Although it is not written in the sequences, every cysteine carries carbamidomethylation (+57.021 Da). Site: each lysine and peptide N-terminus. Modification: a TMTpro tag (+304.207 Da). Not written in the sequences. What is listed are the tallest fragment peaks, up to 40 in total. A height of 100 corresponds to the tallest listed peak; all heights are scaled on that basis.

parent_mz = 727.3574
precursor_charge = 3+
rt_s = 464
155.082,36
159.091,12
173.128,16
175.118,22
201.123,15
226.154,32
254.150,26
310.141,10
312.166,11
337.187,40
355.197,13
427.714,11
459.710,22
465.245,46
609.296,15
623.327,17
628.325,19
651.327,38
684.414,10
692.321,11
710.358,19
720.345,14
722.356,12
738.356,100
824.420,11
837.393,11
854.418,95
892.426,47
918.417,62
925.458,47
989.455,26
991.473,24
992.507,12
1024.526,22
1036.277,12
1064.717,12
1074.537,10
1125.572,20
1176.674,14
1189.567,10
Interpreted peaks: 175.118: y1 +R, 692.321: y5, 918.417: y7 +PE, 459.710: y7^2+, 989.455: y8 +A, 1189.567: y10 +TV, 465.245: b1 +C, 651.327: b2 +W, 738.356: b3 +S, 892.426: b5 +PG, 628.325: y5-CH4SO, 854.418: y7-CH4SO, 427.714: y7-CH4SO^2+, 925.458: y8-CH4SO, 1024.526: y9-CH4SO, 1125.572: y10-CH4SO, 720.345: b3-H2O, 1074.537: b7-H2O, 623.327: a2, 710.358: a3, 155.082: internal-PG, 173.128: internal-VT-CO, 201.123: internal-VT, 254.150: internal-PGV, 355.197: internal-PGVT, 159.091: immonium W
Candidate: CWSPGVTVAPEM(ox)CPIR
Confidence: near certain, 99%
Other candidates: none
Mods: oxidation on M12 | Chemical formula: C88[13C]7H151N23[15N]2O27S3 | Monoisotopic mass: 2179.0549 Da | Precursor error: -2.1 ppm | Explained intensity: 78% | Cleavages seen: 9 of 15 | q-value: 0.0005 | Source protein: Fibrillin-1 (FBN1, P35555) | Protein positions: 365-380 | Observed mass: 2179.050 Da | Order taken from the database: P4-G5, T7-V8, P10-E11, M12-I15

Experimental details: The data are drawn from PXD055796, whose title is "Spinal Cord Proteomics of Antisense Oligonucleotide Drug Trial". The sample was sourced from Homo sapiens. Sample conditions: run type: fraction series; material: spinal cord tissue; extract: high-pH reversed-phase peptide fraction; fraction: 86. The digest was prepared with trypsin. The peptide ions were fragmented by HCD; the mass spectrometer was Orbitrap Astral.